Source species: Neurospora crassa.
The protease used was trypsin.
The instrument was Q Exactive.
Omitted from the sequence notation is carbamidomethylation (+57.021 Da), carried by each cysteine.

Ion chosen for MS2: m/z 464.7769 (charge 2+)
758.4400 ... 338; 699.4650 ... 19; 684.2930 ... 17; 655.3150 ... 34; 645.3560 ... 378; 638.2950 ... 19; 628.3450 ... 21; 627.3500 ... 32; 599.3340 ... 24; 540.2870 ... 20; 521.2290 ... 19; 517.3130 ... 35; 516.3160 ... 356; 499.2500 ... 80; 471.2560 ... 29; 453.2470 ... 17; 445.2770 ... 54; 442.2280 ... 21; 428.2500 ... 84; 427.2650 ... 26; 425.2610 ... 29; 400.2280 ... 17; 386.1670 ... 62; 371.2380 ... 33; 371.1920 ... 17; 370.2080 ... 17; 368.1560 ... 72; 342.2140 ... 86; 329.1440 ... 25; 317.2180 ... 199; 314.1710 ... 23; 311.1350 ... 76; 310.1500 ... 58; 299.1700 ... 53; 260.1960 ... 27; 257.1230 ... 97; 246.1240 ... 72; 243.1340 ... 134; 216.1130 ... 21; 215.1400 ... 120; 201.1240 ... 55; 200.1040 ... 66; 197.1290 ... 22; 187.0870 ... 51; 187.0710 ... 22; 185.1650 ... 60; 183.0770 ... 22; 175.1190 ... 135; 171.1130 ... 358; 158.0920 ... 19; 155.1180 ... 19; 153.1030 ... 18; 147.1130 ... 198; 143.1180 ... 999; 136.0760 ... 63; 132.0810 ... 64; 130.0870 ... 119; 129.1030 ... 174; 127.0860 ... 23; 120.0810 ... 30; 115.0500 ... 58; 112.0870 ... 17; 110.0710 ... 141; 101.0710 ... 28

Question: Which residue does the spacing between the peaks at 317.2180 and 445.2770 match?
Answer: The spacing of 128.0590 matches glutamine (Q), whose residue mass is 128.0586.

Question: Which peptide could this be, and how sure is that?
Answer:
1) AVIEAQGIK 0.99

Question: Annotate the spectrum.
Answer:
101.0710 immonium Q
129.1030 y1-H2O+
130.0870 y1-NH3+
143.1180 a2+
147.1130 y1+
153.1030 b2-H2O+
171.1130 b2+
200.1040 internal AQ
215.1400 internal IE-CO
243.1340 internal IE
257.1230 internal AQG
260.1960 y2+
299.1700 internal QGI
311.1350 internal EAQ-H2O
314.1710 internal IEA
317.2180 y3+
329.1440 internal EAQ
370.2080 internal AQGI
386.1670 internal EAQG
427.2650 y4-H2O+
428.2500 y4-NH3+
442.2280 internal IEAQ
445.2770 y4+
516.3160 y5+
627.3500 y6-H2O+
645.3560 y6+
758.4400 y7+

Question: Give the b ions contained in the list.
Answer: b2.

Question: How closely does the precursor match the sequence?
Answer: Compared with the calculated m/z (464.7767), the error amounts to +0.3 ppm.

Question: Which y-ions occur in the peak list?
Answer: y1, y2, y3, y4, y5, y6 and y7.

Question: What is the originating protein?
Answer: Cell division control protein 12 (NCU03795, Q1K7H5), residues 196 to 204.